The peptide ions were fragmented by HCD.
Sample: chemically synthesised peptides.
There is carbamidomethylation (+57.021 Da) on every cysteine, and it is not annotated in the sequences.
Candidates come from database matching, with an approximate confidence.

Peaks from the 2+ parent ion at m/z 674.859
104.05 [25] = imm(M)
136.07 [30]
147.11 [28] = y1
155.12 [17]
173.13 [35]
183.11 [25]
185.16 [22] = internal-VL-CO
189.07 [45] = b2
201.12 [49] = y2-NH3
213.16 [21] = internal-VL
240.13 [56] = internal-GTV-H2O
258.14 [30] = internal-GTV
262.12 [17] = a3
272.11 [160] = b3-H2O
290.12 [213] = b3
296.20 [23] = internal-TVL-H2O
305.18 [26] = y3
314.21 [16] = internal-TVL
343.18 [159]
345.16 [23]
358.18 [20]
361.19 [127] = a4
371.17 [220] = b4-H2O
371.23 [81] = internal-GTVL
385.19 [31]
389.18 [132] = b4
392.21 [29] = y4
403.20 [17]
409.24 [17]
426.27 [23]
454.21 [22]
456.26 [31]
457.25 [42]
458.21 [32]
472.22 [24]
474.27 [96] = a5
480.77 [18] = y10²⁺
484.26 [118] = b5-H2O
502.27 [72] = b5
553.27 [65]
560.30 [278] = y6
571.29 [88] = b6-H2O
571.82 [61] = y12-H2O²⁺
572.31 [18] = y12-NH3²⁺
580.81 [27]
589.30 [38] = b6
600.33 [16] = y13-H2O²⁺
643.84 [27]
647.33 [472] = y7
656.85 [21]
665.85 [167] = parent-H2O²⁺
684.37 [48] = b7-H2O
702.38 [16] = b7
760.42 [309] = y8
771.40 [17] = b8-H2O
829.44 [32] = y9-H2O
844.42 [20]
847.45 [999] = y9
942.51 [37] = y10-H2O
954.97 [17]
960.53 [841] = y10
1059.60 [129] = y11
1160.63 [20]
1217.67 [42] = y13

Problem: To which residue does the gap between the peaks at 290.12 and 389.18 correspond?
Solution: That is a gap of 99.06, so it matches valine (V) (residue mass 99.07).

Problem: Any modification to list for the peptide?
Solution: Negative.

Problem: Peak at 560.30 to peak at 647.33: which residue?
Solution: With a residue mass of 87.03, serine (S) matches the gap of 87.03.

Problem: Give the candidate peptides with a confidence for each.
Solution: MGTVLSLSPASSAK
Reliability: 0.99

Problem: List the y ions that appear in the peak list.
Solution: y1, y3, y4, y6, y7, y8, y9, y10, y11 and y13.